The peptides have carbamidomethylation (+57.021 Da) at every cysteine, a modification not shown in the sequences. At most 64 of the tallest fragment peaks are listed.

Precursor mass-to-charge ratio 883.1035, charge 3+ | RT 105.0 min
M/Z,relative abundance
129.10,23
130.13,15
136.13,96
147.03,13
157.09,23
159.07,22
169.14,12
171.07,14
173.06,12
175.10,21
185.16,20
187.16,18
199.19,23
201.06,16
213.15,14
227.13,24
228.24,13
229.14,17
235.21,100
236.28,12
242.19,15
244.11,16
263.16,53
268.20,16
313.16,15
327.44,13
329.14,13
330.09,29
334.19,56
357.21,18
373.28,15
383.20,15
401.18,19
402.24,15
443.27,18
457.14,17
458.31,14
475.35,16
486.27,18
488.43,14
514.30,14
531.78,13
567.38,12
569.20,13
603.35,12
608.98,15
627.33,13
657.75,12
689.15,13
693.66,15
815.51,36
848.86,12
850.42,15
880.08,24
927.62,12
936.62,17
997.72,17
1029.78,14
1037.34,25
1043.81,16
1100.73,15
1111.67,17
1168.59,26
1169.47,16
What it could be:
  YVALTDILGAEDAFGDMDFKVAGTK - 99%
Theoretical neutral mass: 2646.2887 Da
Error: -0.0 ppm
Matched intensity: 39%
Backbone bonds with an ion: 10 of 24
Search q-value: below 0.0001
Protein match: Polyribonucleotide nucleotidyltransferase (pnp, A0QVQ5)
Position in protein: 515-539
Protein's organism: Mycolicibacterium smegmatis
Precursor neutral mass: 2646.289 Da
Order not fixed by the main ion series: Y1-V2, L4-I7, G9-A10, E11-F14, D16-F19, V21-T24
Explained peaks:
m/z 129.10: y1-18
m/z 136.13: Imm-Y
m/z 147.03: y1
m/z 235.21: a2
m/z 263.16: b2
m/z 334.19: b3
m/z 475.35: y5
m/z 603.35: y6
m/z 815.51: y15(2+)
m/z 880.08: y17(2+)
m/z 936.62: y18(2+)
m/z 1111.67: y10
m/z 1168.59: y11
m/z 1169.47: y11+i

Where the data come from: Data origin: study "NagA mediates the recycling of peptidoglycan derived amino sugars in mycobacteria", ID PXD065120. Biological source: Mycolicibacterium smegmatis. Sample details: material: whole cells; medium: Middlebrook 7H9; time: mid-exponential phase (OD600 0.8); genotype: wild type. The proteins were cleaved with trypsin. Data acquired on Orbitrap Fusion. Expect fragment mass errors of up to 0.5 m/z.